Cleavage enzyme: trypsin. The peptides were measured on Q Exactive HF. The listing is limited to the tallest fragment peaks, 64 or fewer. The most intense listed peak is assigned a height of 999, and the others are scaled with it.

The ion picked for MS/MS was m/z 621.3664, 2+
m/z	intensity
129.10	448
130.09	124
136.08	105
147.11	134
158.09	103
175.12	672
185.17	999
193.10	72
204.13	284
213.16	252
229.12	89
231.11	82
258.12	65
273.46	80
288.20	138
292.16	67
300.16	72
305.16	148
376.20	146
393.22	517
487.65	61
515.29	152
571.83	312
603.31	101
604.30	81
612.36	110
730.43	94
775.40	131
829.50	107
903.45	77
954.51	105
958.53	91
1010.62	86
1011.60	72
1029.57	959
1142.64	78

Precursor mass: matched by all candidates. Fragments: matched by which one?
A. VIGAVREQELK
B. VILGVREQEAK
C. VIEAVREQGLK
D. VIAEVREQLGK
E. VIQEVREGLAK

Choice D (VIAEVREQLGK). Counting the matched b and y ions gives 6 for A, 7 for B, 8 for C, 10 for D and 6 for E.

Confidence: 0.99
Marked peaks:
- 185.17: a2
- 1029.57: y9
- 129.10: y1-H2O
- 571.83: y10²⁺
- 204.13: y2
- 213.16: b2
- 515.29: y9²⁺
- 147.11: y1
- 130.09: y1-NH3
- 612.36: p-H2O²⁺
- 829.50: y7
- 730.43: y6
- 958.53: y8
- 229.12: int EV
- 1142.64: y10
- 300.16: int AEV